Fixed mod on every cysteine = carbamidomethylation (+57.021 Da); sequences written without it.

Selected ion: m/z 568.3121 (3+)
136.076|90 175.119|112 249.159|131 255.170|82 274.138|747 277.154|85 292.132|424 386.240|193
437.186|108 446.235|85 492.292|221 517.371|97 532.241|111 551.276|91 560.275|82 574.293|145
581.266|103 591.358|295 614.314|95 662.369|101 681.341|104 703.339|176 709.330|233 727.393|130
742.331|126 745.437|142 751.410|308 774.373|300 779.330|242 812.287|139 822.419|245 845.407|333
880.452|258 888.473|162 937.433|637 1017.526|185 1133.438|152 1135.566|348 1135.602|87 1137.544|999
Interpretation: AVHALVPGLAAEQDGVR
Probability: 99%
Other contenders: none
Molecular formula: C74H123N23O23
Theoretical neutral mass: 1701.9162 Da
Cleavages seen: 9 of 16
From protein: Uncharacterized protein (CHLRE_19g751197v5, A0A2K3CNG0)
Location: 356-372
Taxon: Chlamydomonas reinhardtii
Precursor neutral mass: 1701.914 Da
Order not shown by the fragments: A1-L5, P7-G8, D14-V16
Identified fragments: y1 175.119, y4 446.235, b5 492.292, y5 574.293, b6 591.358, y6 703.339, b8 745.437, y7 774.373, y8 845.407

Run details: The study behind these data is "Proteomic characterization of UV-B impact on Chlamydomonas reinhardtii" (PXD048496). Source species: Chlamydomonas reinhardtii. Proteolysis was carried out with trypsin. Instrument: Q Exactive HF.